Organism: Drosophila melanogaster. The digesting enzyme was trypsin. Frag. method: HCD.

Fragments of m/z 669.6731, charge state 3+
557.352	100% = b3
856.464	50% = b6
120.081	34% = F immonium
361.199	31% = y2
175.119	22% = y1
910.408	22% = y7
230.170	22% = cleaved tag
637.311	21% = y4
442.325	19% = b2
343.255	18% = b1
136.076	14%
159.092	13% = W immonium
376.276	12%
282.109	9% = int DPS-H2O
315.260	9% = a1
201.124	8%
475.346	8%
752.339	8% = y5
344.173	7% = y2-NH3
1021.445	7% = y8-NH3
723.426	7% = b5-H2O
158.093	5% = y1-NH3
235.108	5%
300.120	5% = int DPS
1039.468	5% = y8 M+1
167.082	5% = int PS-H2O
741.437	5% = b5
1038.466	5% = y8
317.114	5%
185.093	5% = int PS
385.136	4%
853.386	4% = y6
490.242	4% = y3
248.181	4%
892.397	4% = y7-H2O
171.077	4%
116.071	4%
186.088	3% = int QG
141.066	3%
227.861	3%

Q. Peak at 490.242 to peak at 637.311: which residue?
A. The residue mass of phenylalanine (F) is 147.068, which matches the gap of 147.069.

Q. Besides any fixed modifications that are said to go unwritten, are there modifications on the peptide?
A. Yes, it bears a TMT 6/10/11-plex tag on the N-terminus.

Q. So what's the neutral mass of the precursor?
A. 2005.997 Da, which is the difference m/z − 1.00728 multiplied by 3.

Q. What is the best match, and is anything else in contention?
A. (tmt)-LVDPSDLQGTDFEWR [high]